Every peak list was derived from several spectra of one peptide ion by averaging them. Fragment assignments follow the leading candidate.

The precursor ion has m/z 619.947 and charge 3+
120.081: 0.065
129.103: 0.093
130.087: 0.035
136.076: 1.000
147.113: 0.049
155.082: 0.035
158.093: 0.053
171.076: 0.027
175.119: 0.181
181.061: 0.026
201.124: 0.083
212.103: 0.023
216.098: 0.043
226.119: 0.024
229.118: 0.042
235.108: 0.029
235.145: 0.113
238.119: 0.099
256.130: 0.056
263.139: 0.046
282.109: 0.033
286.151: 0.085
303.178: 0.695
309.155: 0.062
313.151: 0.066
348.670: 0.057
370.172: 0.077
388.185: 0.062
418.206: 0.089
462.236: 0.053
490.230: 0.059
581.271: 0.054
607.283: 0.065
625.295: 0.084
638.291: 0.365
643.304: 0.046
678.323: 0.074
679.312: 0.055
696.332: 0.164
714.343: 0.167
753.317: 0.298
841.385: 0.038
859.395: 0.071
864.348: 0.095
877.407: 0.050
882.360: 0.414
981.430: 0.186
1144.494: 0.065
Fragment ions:
175.12	y1 +R
303.18	y2 +Q
418.21	y3 +D
581.27	y4 +Y
638.29	y5 +G
753.32	y6 +D
882.36	y7 +E
981.43	y8 +V
1144.49	y9 +Y
216.10	b2 +QS
388.19	b4 +TA
643.30	b7 +PGT
714.34	b8 +A
877.41	b9 +Y
158.09	y1-NH3
286.15	y2-NH3
864.35	y7-H2O
370.17	b4-H2O
625.30	b7-H2O
696.33	b8-H2O
859.40	b9-H2O
155.08	internal-PG
201.12	internal-VE-CO
226.12	internal-APG
229.12	internal-VE
235.11	internal-AY
235.15	internal-YV-CO
238.12	internal-PGT-H2O
256.13	internal-PGT
263.14	internal-YV
490.23	internal-PGTAY
136.08	imm Y
Proposed peptides:
#1 QSTAPGTAYVEDGYDQR - 99%
Mods: none
Elemental formula: C78H116N22O31
Calculated mass: 1856.8177 Da
Explained intensity: 86%
Cleavages seen: 12 of 16

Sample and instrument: Taxonomy: Escherichia coli. Fragmentation was carried out by HCD.